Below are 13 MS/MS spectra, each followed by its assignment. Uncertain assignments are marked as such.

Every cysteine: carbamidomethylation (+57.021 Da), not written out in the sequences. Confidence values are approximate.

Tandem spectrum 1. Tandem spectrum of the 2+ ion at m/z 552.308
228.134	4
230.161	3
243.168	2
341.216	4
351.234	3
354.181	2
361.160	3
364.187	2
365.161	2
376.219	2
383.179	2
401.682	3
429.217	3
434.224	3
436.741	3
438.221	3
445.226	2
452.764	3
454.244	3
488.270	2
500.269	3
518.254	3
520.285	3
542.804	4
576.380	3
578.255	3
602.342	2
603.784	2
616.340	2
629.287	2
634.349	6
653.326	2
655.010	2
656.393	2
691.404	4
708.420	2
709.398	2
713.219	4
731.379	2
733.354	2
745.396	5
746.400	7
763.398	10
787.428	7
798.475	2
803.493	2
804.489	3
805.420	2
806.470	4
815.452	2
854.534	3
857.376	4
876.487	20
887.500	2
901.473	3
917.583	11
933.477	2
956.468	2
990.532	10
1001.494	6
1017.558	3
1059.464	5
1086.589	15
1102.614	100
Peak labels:
b2 228.134
b3 341.216
y4 634.349
y5-H2O 745.396
y5 763.398
y6 876.487
y7 990.532
Best match: LNIEK[hydroxyisobutyryl]LCK (moderate) / LNIEKLCK[hydroxyisobutyryl] (very low)

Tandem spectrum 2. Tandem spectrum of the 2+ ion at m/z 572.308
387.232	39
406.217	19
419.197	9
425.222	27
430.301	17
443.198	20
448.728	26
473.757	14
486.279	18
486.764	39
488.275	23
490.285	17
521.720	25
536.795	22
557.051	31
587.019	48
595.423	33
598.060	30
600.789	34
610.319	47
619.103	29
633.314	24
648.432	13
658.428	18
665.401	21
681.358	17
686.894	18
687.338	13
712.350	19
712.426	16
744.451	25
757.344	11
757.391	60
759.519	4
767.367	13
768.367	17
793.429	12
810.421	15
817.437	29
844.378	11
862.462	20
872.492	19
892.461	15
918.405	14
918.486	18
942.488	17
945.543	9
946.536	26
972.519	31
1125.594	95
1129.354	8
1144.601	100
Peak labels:
b7^2 448.728
y8^2 536.795
y5 610.319
b5 681.358
y6 757.391
Best match: ATK[hydroxyisobutyryl]FFQSTK (very low)

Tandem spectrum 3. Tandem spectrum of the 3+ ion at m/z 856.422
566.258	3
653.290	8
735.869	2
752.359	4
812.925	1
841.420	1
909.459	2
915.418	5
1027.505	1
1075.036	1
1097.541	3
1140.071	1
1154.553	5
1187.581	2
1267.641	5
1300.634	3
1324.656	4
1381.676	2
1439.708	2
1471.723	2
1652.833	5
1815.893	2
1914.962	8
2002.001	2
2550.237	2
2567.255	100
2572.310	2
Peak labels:
y4 566.258
y5 653.290
y13^2 735.869
y6 752.359
y7 915.418
b23^2 1075.036
b13 1097.541
b14 1154.553
b15 1267.641
y11 1300.634
b16 1324.656
b17 1381.676
b19 1652.833
b20 1815.893
b21 1914.962
b22 2002.001
precursor 2567.255
Best match: RPITGGSGGGEGAGLGGGK[hydroxyisobutyryl]YVSFEDR (low)

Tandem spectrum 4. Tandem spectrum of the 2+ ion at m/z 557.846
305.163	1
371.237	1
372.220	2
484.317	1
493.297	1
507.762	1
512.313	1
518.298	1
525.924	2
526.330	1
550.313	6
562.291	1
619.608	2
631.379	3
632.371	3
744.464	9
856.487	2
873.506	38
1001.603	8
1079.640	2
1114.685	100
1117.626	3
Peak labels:
b4 484.317
y3 518.298
y4 631.379
y5 744.464
y6-NH3 856.487
y6 873.506
y7 1001.603
precursor 1114.685
Best match: LKEILK[hydroxyisobutyryl]ER (high)
Share of listed intensity explained: 85% | Order taken from the database: K6-R8

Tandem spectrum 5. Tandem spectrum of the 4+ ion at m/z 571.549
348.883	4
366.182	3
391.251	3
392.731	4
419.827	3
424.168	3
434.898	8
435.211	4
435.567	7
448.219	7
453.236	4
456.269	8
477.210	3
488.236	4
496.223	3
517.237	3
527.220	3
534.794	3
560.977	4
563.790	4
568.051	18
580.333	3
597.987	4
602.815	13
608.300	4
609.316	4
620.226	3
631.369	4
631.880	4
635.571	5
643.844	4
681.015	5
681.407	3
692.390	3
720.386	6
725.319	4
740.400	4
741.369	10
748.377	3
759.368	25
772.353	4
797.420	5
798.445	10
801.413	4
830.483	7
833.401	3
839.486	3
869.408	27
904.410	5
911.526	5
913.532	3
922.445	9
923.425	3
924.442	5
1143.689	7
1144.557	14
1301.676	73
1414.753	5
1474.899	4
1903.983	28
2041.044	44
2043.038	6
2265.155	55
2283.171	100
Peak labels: no assignments
Best match: no reliable match

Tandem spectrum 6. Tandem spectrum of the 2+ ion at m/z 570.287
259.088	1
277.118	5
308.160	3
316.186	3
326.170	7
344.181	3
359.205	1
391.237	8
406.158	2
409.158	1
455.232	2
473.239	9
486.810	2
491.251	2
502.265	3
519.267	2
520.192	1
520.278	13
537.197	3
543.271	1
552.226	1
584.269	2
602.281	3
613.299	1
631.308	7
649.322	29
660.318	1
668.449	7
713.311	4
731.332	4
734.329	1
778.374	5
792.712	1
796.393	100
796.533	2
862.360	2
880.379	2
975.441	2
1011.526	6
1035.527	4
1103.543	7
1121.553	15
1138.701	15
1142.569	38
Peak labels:
int FE 277.118
a2 316.186
b2-H2O 326.170
b2 344.181
y3 391.237
int FEE 406.158
b3-H2O 473.239
b3 491.251
y4-H2O 502.265
y4 520.278
int FEEM 537.197
b4-H2O 602.281
y5-H2O 631.308
y5 649.322
b5-H2O 731.332
y6-H2O 778.374
y6 796.393
b6-H2O 862.360
b6 880.379
b7-H2O 975.441
Best match: EK[hydroxyisobutyryl]FEEMIK (high)
Share of listed intensity explained: 64% | Order taken from the database: E1-K2, I7-K8

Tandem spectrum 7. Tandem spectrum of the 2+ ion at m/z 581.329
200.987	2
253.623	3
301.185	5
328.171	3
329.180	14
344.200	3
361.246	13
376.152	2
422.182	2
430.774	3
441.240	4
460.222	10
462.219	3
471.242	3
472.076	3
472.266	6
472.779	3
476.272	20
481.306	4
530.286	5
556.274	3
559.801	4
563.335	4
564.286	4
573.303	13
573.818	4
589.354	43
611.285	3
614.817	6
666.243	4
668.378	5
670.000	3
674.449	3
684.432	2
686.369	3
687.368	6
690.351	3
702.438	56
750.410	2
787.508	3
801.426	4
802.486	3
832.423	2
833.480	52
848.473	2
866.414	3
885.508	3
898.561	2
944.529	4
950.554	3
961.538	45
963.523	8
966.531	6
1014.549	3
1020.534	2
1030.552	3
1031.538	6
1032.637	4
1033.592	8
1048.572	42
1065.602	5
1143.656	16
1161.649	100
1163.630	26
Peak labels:
a3 301.185
b3 329.180
y2 361.246
b4 460.222
y7-H2O^2 472.266
y3 476.272
b5-NH3 556.274
b5 573.303
y4 589.354
b6-H2O 668.378
y5-H2O 684.432
y5 702.438
b7 801.426
y6 833.480
y7 961.538
y8-H2O 1030.552
y8-NH3 1031.538
y8 1048.572
precursor 1161.649
Best match: LSQMILDK[hydroxyisobutyryl]K (moderate) / LSQMILDKK[hydroxyisobutyryl] (very low)

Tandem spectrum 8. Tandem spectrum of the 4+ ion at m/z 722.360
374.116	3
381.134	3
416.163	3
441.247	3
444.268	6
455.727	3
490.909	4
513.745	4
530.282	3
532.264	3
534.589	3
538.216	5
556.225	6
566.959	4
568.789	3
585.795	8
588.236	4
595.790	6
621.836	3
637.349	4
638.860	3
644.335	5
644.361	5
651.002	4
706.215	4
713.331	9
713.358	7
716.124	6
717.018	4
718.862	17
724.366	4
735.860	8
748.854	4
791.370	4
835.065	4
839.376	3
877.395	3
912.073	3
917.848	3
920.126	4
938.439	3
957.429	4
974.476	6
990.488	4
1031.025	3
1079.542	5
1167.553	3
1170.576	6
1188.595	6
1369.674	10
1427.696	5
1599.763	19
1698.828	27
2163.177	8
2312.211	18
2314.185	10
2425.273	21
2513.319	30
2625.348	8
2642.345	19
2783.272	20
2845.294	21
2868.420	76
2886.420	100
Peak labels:
b3 374.116
y12^3 490.909
b5-H2O 556.225
b9-H2O^2 585.795
b10^2 644.335
y12^2 735.860
y13-H2O^2 791.370
b8-NH3 957.429
b8 974.476
b19^2 1167.553
b9-H2O 1170.576
b9 1188.595
y11 1369.674
y13 1599.763
y14 1698.828
y20 2513.319
y21-NH3 2625.348
y21 2642.345
precursor 2886.420
Best match: EDESIRPFK[hydroxyisobutyryl]VETSDEEIKDLHQR (low)

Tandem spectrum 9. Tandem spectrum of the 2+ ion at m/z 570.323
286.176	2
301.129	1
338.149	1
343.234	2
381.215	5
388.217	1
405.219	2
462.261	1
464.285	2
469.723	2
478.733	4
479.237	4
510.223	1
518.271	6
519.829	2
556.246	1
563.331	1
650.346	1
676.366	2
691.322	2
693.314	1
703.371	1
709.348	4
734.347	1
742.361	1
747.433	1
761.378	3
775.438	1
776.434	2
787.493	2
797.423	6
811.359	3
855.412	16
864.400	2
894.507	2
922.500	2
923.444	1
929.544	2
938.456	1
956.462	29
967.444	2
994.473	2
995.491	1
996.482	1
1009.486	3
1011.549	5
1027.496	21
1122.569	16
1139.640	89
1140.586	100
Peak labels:
b2 343.234
b6^2 388.217
y4 464.285
y6 650.346
b5 676.366
a6 747.433
b6 775.438
y7 797.423
a7 894.507
b7 922.500
y8 1011.549
precursor 1139.640
Best match: KK[hydroxyisobutyryl]FADVFAK (very low) / K[hydroxyisobutyryl]KFADVFAK (very low)

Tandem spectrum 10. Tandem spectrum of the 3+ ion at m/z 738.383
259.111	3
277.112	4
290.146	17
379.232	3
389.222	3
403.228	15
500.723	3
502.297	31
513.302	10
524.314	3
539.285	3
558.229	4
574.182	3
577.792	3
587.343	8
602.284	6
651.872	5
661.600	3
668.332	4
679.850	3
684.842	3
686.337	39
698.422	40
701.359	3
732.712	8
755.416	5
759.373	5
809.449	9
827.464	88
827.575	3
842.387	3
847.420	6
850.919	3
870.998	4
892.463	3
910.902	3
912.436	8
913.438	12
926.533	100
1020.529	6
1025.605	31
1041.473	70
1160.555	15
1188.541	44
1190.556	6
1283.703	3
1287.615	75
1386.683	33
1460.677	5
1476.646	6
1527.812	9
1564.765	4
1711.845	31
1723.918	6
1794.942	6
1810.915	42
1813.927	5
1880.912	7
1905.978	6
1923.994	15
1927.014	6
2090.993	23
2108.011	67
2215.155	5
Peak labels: no assignments
Best match: no peptide assigned

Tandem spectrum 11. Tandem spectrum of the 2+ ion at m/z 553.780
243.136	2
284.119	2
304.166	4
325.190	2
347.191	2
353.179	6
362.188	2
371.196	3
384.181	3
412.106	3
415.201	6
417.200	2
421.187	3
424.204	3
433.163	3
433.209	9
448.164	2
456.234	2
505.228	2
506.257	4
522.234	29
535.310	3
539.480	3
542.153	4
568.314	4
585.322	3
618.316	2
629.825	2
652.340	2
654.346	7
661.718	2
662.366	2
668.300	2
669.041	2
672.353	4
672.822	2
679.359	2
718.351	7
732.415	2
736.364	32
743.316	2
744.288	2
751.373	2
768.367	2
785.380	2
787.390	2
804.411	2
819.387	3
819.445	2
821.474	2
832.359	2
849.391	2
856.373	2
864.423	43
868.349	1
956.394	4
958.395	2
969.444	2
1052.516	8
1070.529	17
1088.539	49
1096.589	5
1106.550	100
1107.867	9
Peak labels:
b2 243.136
y2 304.166
b3-H2O 353.179
b3 371.196
int K[hydroxyisobutyryl]SM-H2O 415.201
y6-NH3^2 424.204
int K[hydroxyisobutyryl]SM 433.209
y4 522.234
b4 585.322
b5-H2O 654.346
b5 672.353
y5-H2O 718.351
y5 736.364
b6-H2O 785.380
y6 864.423
precursor 1106.550
Best match: ELQK[hydroxyisobutyryl]SMER (high)
Share of listed intensity explained: 58% | Order taken from the database: E1-L2, E7-R8

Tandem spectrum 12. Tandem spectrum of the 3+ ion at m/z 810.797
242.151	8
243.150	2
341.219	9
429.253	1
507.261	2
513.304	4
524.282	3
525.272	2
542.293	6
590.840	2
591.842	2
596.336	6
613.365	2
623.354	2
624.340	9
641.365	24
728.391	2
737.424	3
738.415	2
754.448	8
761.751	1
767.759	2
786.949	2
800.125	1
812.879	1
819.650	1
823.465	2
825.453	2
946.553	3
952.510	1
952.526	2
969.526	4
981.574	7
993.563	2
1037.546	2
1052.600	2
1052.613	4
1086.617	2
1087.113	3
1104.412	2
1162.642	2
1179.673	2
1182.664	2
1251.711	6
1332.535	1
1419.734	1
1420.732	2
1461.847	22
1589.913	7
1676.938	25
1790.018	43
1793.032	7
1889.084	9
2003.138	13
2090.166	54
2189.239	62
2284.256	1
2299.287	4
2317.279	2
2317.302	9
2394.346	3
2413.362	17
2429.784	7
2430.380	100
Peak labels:
b2 242.151
b3 341.219
b5-H2O 524.282
b5-NH3 525.272
b5 542.293
y10^2 590.840
a6 613.365
b6-H2O 623.354
b6-NH3 624.340
b6 641.365
b7-NH3 737.424
b7 754.448
y14-NH3^2 786.949
b8-H2O 823.465
b9-NH3 952.510
y8 981.574
y18-NH3^2 993.563
y9 1052.613
y20-NH3^2 1086.617
y20-NH3^2+i 1087.113
b11-NH3 1162.642
b11 1179.673
y11 1251.711
y13 1461.847
y14 1589.913
y15 1676.938
y16 1790.018
y17 1889.084
y18 2003.138
y19 2090.166
y20 2189.239
b21 2284.256
y21-H2O 2299.287
y21 2317.279
precursor 2430.380
Best match: LQVSNVLSQPLAQAAVK[hydroxyisobutyryl]LEHAK (moderate)

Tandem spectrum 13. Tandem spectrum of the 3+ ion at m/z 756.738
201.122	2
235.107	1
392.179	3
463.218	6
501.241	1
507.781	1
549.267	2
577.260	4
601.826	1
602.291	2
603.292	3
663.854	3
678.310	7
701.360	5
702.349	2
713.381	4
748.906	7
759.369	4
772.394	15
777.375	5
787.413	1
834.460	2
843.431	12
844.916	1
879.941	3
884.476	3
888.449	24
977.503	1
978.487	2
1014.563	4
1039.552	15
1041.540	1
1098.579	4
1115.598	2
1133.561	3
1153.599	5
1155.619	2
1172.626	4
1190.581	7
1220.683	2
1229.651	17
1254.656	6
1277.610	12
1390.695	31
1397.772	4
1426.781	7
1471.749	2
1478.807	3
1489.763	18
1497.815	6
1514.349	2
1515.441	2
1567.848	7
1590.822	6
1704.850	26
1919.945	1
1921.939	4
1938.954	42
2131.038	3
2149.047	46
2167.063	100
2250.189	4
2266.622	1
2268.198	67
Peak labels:
y3 501.241
b8^2 507.781
y4 602.291
b12^2 663.854
y5 701.360
b13^2 713.381
b14^2 748.906
y6 772.394
y7 843.431
b17^2 884.476
b8 1014.563
y9 1039.552
b9-NH3 1098.579
b9 1115.598
y11 1153.599
b10-NH3 1155.619
b10 1172.626
b11 1229.651
y12 1254.656
b14-H2O 1478.807
b15 1567.848
precursor 2268.198
Best match: YIK[hydroxyisobutyryl]HISSVTGGPVAAVTYYR (very low)

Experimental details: This one is from Mus musculus. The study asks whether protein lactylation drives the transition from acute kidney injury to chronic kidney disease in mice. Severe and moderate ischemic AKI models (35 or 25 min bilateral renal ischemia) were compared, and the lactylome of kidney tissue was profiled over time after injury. Enzymatic digestion was performed using trypsin. Measurements were performed with timsTOF Pro as the instrument. Fragment peaks have been charge-reduced to 1+ wherever their charge could be determined.